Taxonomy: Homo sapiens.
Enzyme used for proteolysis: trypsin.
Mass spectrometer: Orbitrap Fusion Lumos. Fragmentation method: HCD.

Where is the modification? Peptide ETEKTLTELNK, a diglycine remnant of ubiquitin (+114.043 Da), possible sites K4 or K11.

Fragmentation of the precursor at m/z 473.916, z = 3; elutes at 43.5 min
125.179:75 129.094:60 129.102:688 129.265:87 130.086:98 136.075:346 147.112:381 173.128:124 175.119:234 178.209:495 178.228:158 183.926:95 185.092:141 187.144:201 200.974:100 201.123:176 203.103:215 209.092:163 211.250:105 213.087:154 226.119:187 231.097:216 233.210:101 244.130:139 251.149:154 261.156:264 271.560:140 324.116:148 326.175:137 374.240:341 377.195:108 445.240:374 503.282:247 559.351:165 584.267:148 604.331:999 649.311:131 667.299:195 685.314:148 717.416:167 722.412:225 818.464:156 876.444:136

The modified site is K4, giving ETEK(+114.04)TLTELNK. It is K4, and not K11, that fits y1 at 147.112, y3 at 374.240 and y5 at 604.331.

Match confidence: very high
Assigned peaks: {"147.112": "y1", "261.156": "y2", "374.240": "y3", "503.282": "y4", "604.331": "y5", "717.416": "y6", "818.464": "y7", "231.097": "b2", "129.102": "y1-H2O", "130.086": "y1-NH3", "244.130": "y2-NH3", "213.087": "b2-H2O", "584.267": "b4-H2O", "685.314": "b5-H2O", "203.103": "a2"}